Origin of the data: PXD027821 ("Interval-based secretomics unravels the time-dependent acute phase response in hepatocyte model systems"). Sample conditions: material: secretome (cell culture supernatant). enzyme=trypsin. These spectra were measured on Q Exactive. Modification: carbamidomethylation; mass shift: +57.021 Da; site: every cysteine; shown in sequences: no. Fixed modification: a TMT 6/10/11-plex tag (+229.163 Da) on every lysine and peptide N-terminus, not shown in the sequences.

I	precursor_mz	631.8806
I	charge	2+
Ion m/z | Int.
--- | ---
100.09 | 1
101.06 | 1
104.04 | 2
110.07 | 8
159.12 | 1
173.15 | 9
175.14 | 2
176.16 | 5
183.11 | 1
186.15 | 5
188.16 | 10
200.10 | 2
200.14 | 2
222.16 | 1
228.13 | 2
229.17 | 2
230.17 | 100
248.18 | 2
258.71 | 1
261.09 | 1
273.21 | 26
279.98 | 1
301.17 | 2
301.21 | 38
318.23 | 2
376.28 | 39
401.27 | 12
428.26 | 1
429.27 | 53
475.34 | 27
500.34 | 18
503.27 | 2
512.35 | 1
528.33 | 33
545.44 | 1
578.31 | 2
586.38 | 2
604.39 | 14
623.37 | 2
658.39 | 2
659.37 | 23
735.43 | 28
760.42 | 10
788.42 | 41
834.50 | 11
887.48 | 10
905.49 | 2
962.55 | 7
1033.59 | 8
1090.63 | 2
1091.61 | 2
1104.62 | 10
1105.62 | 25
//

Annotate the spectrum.
376.28 y1+, 475.34 y2+, 604.39 y3+, 735.43 y4+, 834.50 y5+, 962.55 y6+, 301.21 b1+, 429.27 b2+, 528.33 b3+, 659.37 b4+, 788.42 b5+, 887.48 b6+, 586.38 y3-H2O+, 273.21 a1+, 401.27 a2+, 500.34 a3+, 760.42 a5+, 623.37 parent-NH3++, 200.14 internal QV-CO, 228.13 internal QV, 261.09 internal ME, 230.17 whole tag

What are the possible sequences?
AQVMEVK (0.99)

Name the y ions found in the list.
y1, y2, y3, y4, y5 and y6.

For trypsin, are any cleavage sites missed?
No missed sites.

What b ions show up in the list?
b1, b2, b3, b4, b5 and b6.